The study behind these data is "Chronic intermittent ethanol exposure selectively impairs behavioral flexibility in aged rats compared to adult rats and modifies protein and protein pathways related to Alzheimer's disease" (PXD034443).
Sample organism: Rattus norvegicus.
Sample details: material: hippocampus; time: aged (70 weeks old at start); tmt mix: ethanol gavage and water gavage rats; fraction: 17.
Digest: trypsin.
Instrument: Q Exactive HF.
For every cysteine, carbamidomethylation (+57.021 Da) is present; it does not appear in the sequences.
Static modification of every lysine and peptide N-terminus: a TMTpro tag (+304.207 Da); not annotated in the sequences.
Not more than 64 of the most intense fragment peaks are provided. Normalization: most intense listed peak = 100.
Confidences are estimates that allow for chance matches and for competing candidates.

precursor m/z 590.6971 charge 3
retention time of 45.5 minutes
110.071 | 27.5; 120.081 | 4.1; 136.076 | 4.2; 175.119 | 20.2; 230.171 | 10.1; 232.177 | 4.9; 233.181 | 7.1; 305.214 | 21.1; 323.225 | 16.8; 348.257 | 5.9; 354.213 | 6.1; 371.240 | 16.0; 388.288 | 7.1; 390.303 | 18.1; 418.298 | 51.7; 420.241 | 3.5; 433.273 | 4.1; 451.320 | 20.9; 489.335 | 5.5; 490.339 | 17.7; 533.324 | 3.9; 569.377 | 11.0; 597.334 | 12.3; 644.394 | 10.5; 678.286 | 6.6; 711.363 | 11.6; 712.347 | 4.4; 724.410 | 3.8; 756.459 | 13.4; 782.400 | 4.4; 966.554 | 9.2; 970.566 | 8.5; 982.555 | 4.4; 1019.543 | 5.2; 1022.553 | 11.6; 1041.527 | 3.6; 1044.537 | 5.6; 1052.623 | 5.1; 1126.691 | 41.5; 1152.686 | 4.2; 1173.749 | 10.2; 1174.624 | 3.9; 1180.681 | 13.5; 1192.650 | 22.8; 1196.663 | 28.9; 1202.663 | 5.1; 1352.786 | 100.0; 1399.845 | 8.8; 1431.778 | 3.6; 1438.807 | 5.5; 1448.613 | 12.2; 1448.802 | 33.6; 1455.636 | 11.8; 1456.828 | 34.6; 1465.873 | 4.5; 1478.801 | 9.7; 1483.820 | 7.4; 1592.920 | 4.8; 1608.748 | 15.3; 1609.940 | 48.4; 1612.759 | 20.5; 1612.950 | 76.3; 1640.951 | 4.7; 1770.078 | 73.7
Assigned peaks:
ion	m/z
y1	175.119
y3	371.240
y5	597.334
y7	1126.691
y9	1352.786
b1	418.298
b3	644.394
b5	1173.749
b7	1399.845
y3-NH3	354.213
a1	390.303
p	1770.078
internal PEPK	756.459
internal PEPKPE	982.555
cleaved tag	305.214
Match: IPEPKPEPVR (98%)
Formula: C69[13C]14H138N16[15N]4O21; Precursor mass error: -0.1 ppm; Bonds covered: 5 of 9; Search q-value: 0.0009; From protein: Striated muscle-specific serine/threonine-protein kinase (Speg, Q63638); Protein positions: 2220-2229; Protein's organism: Rattus norvegicus; Precursor neutral mass: 1769.069 Da